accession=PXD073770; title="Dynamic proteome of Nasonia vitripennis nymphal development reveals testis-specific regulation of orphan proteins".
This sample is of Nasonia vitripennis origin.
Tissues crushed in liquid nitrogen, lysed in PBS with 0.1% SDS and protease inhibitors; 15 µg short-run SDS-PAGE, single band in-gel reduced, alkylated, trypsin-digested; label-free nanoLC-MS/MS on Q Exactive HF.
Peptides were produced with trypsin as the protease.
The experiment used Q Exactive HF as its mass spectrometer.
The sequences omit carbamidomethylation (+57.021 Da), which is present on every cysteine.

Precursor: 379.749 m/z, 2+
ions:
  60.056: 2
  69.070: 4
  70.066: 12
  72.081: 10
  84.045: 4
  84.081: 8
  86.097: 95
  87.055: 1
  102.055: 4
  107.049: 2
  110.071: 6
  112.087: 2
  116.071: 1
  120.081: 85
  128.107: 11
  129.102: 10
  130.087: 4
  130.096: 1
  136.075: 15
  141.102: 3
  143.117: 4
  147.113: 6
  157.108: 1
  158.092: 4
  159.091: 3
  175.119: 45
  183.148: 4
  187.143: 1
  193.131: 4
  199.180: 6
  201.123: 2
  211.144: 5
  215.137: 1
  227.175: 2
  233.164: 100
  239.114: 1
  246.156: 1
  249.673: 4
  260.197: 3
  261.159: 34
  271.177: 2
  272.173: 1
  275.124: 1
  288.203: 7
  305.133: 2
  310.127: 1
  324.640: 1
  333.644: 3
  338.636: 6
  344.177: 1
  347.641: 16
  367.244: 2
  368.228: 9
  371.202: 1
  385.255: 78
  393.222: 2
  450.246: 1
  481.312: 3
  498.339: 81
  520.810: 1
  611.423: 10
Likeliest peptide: unknown
Observed mass: 757.483 Da